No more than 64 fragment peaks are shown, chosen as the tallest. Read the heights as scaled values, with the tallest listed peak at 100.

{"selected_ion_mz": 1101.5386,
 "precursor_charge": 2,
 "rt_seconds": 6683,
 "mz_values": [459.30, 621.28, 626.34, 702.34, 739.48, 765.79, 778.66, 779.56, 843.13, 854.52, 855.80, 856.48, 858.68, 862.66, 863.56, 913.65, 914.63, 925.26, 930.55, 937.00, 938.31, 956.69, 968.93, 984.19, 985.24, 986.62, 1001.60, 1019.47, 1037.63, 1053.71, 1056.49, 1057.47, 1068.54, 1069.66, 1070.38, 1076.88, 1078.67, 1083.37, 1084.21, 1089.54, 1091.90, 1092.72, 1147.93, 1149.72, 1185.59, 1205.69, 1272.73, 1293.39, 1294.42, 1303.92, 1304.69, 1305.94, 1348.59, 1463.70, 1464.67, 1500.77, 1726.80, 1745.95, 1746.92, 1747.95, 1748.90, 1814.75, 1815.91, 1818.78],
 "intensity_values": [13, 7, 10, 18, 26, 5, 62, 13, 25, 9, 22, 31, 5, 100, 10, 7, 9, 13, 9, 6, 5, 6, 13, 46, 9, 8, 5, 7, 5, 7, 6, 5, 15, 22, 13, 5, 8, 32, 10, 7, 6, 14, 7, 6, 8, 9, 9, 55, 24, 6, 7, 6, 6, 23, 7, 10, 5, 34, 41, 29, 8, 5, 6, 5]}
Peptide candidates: {"[TMT6plex]-NDQDNNSSMIDISYK[TMT6plex]": "90%"}
Molecular formula: C86[13C]8H150N22[15N]2O34S; Monoisotopic mass: 2201.0676 Da; Precursor error: -2.3 ppm; Share of listed intensity explained: 16%; Cleavages seen: 7 of 14; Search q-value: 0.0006; Taxon: Homo sapiens; Residues whose order the peaks leave open: N1-D2, Q3-D4, S8-I10, S13-K15
Matched peaks: y3 626.34, y4 739.48, y5 854.52, y8 1185.59, y9 1272.73, y11 1500.77, b2 459.30, b4 702.34, b10 1348.59, b11 1463.70, y13-NH3 1726.80, precursor-H2O 2+ 1092.72, b11 isotope 1464.67

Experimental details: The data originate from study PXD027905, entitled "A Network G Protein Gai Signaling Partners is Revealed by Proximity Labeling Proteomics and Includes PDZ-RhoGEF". Derived from Homo sapiens. Reduction with DTT, chloroacetamide alkylation, trypsin digestion, C18 desalting, TMT10plex labeling, pooled, high-pH reversed-phase fractionation into 8 fractions; nano-LC C18 50 cm, Orbitrap Fusion, multinotch SPS-MS3 quantitation. Proteolytic enzyme: trypsin. Fragmentation: CID; instrument: Orbitrap Fusion. Fragments were measured at unit resolution, so match them within 0.5 m/z.